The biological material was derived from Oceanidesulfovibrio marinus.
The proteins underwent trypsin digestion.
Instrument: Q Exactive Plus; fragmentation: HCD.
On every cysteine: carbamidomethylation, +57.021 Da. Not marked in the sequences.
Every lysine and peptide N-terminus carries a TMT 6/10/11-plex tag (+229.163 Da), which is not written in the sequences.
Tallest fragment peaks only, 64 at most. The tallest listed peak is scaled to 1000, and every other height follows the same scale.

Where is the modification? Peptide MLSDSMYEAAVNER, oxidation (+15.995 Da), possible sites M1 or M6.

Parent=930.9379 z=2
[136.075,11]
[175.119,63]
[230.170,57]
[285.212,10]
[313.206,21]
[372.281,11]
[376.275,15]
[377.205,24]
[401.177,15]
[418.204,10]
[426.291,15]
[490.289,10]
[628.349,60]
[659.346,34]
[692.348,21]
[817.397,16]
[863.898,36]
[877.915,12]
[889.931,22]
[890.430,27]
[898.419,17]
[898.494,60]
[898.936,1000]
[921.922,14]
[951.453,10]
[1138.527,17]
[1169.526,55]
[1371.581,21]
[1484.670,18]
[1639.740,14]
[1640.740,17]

M1 fits b1 at 377.205, b4 at 692.348 and y10 at 1169.526; the alternative, M6, fails to. The site turns out to be M1: M[Oxidation]LSDSMYEAAVNER.

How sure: secure, 99%
Fragment ions: immonium Y 136.075, y1 175.119, cleaved tag 230.170, b1 377.205, y3-NH3 401.177, y3 418.204, b2-CH4SO 426.291, b2 490.289, b4-CH4SO 628.349, y6 659.346, b4 692.348, parent-CH4SO^2 898.936, parent-H2O^2 921.922, y8 951.453, b8-CH4SO 1138.527, y10 1169.526, y12 1371.581, y13 1484.670